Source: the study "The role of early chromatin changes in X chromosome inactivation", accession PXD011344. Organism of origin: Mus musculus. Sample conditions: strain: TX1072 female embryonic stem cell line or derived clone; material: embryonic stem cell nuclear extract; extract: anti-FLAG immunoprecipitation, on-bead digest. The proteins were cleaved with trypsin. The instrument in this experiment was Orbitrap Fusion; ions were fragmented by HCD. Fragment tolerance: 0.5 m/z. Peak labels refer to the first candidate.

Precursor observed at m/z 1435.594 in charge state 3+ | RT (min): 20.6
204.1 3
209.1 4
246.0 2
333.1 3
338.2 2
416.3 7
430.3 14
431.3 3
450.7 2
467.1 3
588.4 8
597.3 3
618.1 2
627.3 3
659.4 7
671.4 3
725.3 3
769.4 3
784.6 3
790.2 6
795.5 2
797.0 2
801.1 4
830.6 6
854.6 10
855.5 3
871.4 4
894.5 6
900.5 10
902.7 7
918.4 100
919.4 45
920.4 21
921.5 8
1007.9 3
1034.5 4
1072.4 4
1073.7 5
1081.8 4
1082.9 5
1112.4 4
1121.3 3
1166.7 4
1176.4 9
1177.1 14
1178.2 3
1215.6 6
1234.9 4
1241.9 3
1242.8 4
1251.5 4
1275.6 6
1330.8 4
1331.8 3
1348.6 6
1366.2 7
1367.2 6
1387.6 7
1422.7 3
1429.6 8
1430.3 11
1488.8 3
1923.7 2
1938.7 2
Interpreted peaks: 333.1 y3 +SVK, 430.3 y4 +P, 588.4 y6 +SA, 659.4 y7 +A, 1215.6 y12, 1330.8 y13 +D, 1275.6 y24^2+, 209.1 b2 +AH, 338.2 b3 +E, 467.1 b4 +E, 725.3 b6 +EE, 1112.4 b9 +EEE, 1429.6 p-18^3+, 431.3 y4 13C, 1331.8 y13 13C
Proposed peptides:
#1 AHEEEEEEEEENRDEEEGEATTEEDDKEEAVASAPSVK [very strong, 99%]
Calculated monoisotopic mass: 4303.7644 Da
Matched intensity: 17%
Cleavages seen: 12 of 37
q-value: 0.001
Protein match: Protein scribble homolog (Scrib, Q80U72)
Residues: 654-691
Precursor neutral mass: 4303.760 Da
Order not fixed by the main ion series: A1-H2, E10-D14, E15-D25, K27-V31, S33-A34, S36-K38